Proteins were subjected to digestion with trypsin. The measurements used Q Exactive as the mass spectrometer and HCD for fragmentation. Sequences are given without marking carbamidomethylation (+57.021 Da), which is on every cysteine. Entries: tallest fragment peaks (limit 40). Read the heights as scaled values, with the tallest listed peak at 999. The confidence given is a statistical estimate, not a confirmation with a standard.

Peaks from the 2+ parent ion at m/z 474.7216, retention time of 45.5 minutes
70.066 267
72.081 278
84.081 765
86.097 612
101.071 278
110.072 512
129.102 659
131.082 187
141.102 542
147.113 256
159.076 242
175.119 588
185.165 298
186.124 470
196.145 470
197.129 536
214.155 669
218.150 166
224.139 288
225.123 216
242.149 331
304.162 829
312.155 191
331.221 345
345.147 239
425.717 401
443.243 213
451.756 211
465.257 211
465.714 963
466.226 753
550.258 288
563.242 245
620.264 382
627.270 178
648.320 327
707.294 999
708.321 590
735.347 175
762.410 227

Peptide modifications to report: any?
Nope.

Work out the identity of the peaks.
707.29 (y(7)), 465.71 (p-H2O^2+), 304.16 (y(2)), 214.16 (a(2)), 86.10 (L/I immonium), 175.12 (y(1)), 620.26 (y(6)), 242.15 (b(2)), 224.14 (b(2)-H2O), 101.07 (a(1)), 563.24 (y(5)), 345.15 (y(7)-H2O^2+), 225.12 (b(2)-NH3), 312.16 (b(3)-NH3), 627.27 (b(7)-H2O)

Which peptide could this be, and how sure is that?
QLSGSGDER
Posterior probability: 99%
Other possibilities: none

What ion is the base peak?
The signal at m/z 707.294 corresponds to y(7), namely the last 7 residues (SGSGDER), charge 1+.

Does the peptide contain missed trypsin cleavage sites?
No, none.

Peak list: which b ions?
b2.

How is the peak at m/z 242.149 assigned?
m/z 242.149 = b(2); the first 2 residues (QL), charge 1+.